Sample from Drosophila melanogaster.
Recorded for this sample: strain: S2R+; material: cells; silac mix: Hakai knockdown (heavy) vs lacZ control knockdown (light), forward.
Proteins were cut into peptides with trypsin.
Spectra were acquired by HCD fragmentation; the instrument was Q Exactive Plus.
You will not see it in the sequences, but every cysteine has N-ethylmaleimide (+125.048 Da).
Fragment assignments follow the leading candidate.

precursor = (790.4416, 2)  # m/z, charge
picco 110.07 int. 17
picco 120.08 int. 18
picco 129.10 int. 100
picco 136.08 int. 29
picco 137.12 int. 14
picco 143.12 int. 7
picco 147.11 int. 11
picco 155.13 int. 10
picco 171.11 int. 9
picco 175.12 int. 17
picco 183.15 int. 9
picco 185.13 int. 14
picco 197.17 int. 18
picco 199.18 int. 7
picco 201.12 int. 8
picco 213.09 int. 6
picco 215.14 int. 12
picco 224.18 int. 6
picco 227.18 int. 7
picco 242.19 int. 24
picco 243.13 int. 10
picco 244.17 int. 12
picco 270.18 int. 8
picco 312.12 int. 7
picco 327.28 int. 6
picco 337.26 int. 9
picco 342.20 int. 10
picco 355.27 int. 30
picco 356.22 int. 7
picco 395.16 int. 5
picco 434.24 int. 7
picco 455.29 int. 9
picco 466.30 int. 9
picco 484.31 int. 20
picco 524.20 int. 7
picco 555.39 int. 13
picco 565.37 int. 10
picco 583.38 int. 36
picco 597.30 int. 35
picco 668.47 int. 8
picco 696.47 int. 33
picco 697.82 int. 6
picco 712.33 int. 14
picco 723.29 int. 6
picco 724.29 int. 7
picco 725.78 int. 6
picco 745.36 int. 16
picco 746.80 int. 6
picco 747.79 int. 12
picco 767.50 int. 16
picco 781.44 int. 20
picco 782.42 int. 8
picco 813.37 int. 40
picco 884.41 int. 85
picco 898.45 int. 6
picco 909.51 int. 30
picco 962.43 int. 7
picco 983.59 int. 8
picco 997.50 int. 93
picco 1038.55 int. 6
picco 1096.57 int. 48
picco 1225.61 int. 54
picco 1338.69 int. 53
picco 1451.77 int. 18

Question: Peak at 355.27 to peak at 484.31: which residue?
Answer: Measured gap 129.04 versus residue mass 129.04: a match to glutamate (E).

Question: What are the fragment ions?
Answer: y1 at 175.12 | y4 at 434.24 | y5 at 597.30 | y6 at 712.33 | y7 at 813.37 | y8 at 884.41 | y9 at 997.50 | y10 at 1096.57 | y11 at 1225.61 | y12 at 1338.69 | y13 at 1451.77 | b2 at 242.19 | b3 at 355.27 | b4 at 484.31 | b5 at 583.38 | b6 at 696.47 | b7 at 767.50 | b9 at 983.59 | b2-H2O at 224.18 | b3-H2O at 337.26 | b4-H2O at 466.30 | b5-H2O at 565.37 | a3 at 327.28 | a5 at 555.39 | a6 at 668.47 | parent-H2O++ at 781.44 | int(LA) at 185.13 | int(LI-CO) at 199.18 | int(IE-CO) at 215.14 | int(LI) at 227.18 | int(IE) at 243.13 | int(IEV) at 342.20 | int(LIE) at 356.22 | int(LIEV) at 455.29 | imm. Y at 136.08

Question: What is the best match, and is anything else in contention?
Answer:
  KLIEVLATDYATSR (confidence 99%)

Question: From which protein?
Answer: Protein VAC14 homolog (CG5608, Q8T989), residues 49 to 62 (other genes whose proteins hold it: 1).

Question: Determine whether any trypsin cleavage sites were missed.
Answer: 1, C-terminal to K1.

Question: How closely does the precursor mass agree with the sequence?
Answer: The expected m/z is 790.4381, making the error +4.4 ppm.